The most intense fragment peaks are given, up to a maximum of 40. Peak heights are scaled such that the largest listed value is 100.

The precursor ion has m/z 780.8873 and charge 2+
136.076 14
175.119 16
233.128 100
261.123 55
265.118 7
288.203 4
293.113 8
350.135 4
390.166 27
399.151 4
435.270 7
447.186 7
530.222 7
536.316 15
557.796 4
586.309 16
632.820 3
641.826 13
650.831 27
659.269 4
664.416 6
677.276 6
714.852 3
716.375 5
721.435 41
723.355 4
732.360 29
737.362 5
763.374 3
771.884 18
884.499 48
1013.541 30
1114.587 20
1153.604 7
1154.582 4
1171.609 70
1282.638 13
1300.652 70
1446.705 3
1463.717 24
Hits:
1. PYEGTEYGKTFIR (prob. 0.99)
Mods: none
Formula: C72H105N17O22
Monoisotopic mass: 1559.7620 Da
Precursor neutral mass: 1559.760 Da
Fragment assignments:
136.076 14 imm Y
175.119 16 y1
233.128 100 a2
261.123 55 b2
265.118 7 YE-CO internal
288.203 4 y2
293.113 8 YE internal
350.135 4 YEG internal
390.166 27 b3
399.151 4 ?
435.270 7 y3
447.186 7 b4
530.222 7 b5-H2O
536.316 15 y4
557.796 4 y9++
586.309 16 y10++
632.820 3 ?
641.826 13 y11-H2O++
650.831 27 y11++
659.269 4 b6-H2O
664.416 6 y5
677.276 6 b6
714.852 3 ?
716.375 5 ?
721.435 41 y6
723.355 4 y12-H2O++
732.360 29 y12++
737.362 5 ?
763.374 3 ?
771.884 18 precursor-H2O++
884.499 48 y7
1013.541 30 y8
1114.587 20 y9
1153.604 7 y10-H2O
1154.582 4 y10-NH3
1171.609 70 y10
1282.638 13 y11-H2O
1300.652 70 y11
1446.705 3 ?
1463.717 24 y12

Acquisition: Sample details: run type: standard. Peptide fragmentation: HCD. Sample: chemically synthesised peptides.